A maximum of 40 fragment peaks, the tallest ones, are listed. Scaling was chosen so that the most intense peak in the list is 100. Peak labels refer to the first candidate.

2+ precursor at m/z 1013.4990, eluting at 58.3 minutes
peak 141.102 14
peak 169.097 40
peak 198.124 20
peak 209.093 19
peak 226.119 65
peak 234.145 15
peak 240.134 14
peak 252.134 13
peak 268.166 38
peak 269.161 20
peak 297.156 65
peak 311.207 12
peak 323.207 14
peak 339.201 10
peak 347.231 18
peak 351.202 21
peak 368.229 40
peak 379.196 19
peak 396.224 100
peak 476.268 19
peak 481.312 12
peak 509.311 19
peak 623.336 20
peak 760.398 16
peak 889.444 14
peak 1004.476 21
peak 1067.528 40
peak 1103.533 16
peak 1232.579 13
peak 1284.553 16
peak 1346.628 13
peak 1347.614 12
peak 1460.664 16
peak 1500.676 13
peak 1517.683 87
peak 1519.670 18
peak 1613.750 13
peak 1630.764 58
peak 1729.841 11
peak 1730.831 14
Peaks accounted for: 141.10 int(PA-CO); 169.10 int(PA); 198.12 a2; 226.12 b2; 234.15 y2; 268.17 int(PAV); 269.16 a3; 297.16 b3; 347.23 y3; 368.23 a4; 396.22 b4; 476.27 y4; 481.31 a5; 509.31 b5; 623.34 y5; 760.40 y6; 889.44 y7; 1004.48 y8; 1103.53 y9; 1232.58 y10; 1346.63 y11; 1460.66 y12; 1500.68 y13-NH3; 1517.68 y13; 1613.75 y14-NH3; 1630.76 y14; 1729.84 y15; 1730.83 y15 13C
Best match: (+57.02)-APAVLGNNEVDEHFELSK, probability 65% / none of these, probability 35%
Observed mass: 2024.983 Da

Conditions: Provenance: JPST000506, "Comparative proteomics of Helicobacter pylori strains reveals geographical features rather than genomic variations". The sample: organism: Helicobacter pylori. The protein sample was treated with trypsin for digestion.